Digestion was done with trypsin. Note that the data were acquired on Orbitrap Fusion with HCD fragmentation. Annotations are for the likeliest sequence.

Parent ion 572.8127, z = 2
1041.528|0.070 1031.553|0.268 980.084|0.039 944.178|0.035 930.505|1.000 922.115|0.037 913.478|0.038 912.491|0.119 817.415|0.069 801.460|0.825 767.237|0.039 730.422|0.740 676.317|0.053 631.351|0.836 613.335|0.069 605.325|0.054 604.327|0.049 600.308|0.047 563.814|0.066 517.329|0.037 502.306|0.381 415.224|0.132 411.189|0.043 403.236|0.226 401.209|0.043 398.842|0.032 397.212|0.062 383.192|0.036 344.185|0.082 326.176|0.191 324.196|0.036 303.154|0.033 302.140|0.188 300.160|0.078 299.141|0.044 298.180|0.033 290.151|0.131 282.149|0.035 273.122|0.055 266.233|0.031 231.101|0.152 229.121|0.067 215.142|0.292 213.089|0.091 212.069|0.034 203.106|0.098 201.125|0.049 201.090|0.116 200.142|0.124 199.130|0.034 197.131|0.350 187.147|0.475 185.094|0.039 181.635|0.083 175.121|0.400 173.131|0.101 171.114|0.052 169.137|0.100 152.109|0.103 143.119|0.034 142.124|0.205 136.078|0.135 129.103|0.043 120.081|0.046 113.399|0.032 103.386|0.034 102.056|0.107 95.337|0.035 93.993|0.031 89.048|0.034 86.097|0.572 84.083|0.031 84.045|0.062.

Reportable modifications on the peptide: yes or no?
None.

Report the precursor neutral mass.
That works out to 1143.611 Da: (m/z − 1.00728) × 2.

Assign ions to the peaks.
| m/z | ion |
|---|---|
| 84.045 | immonium E-18 |
| 86.097 | immonium L/I |
| 102.056 | immonium E |
| 143.119 | internal AV-28 |
| 171.114 | internal AV |
| 175.121 | y1 |
| 187.147 | a2 |
| 197.131 | b2-18 |
| 201.090 | internal EA |
| 201.125 | internal VE-28 |
| 203.106 | internal TE-28 |
| 213.089 | internal TE-18 |
| 215.142 | b2 |
| 229.121 | internal VE |
| 231.101 | internal TE |
| 273.122 | y2-17 |
| 282.149 | internal EAV-18 |
| 290.151 | y2 |
| 300.160 | internal EAV |
| 302.140 | internal TEA |
| 326.176 | b3-18 |
| 344.185 | b3 |
| 397.212 | b4-18 |
| 401.209 | internal TEAV |
| 403.236 | y3 |
| 415.224 | b4 |
| 502.306 | y4 |
| 563.814 | precursor-18^2+ |
| 613.335 | y5-18 |
| 631.351 | y5 |
| 730.422 | y6 |
| 801.460 | y7 |
| 912.491 | y8-18 |
| 913.478 | y8-17 |
| 930.505 | y8 |
| 1031.553 | y9 |

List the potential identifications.
LTEAVEVIDR (very high, 99%)

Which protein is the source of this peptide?
Uncharacterized protein (At3g53560, A0A384KTJ9), residues 194 to 203; the same sequence is also encoded elsewhere (other genes: 2).

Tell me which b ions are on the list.
b2, b3 and b4.